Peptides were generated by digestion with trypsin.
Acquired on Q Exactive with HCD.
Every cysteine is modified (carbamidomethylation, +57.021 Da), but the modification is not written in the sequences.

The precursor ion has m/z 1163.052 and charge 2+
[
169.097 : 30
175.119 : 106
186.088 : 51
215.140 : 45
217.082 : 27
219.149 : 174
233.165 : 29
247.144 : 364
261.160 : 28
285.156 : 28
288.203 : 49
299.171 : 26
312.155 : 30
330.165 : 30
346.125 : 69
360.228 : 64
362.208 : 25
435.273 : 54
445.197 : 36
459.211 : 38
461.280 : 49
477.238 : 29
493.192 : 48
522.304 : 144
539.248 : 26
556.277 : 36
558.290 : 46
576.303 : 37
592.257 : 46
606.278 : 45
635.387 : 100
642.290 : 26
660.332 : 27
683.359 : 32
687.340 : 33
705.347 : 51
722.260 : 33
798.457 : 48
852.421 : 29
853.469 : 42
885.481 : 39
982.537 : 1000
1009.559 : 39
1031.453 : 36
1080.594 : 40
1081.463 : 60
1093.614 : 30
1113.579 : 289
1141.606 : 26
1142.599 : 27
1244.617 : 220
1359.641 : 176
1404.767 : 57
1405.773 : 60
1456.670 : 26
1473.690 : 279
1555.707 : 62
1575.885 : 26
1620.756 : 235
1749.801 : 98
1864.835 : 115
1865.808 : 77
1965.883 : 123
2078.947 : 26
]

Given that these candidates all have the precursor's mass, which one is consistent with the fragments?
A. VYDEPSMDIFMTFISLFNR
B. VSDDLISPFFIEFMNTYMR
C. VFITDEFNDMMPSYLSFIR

Option C. Matched b and y ions: 1 for A, 1 for B and 23 for C.

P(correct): 99%
Identified fragments:
- y1, 175.119
- y2, 288.203
- y3, 435.273
- y4, 522.304
- y5, 635.387
- y6, 798.457
- y7, 885.481
- y8, 982.537
- y9, 1113.579
- y10, 1244.617
- y11, 1359.641
- y12, 1473.690
- y13, 1620.756
- y14, 1749.801
- y15, 1864.835
- y16, 1965.883
- y17, 2078.947
- b2, 247.144
- b3, 360.228
- b4, 461.280
- b5, 576.303
- b6, 705.347
- b7, 852.421
- y12-NH3, 1456.670
- b5-H2O, 558.290
- b6-H2O, 687.340
- a2, 219.149
- internal IT, 215.140
- internal TD, 217.082
- internal FI-CO, 233.165
- internal FI, 261.160
- internal ITD-H2O, 312.155
- internal ITD, 330.165
- internal TDE, 346.125
- internal FIT, 362.208
- internal ITDE, 459.211
- internal FITD, 477.238
- internal TDEF, 493.192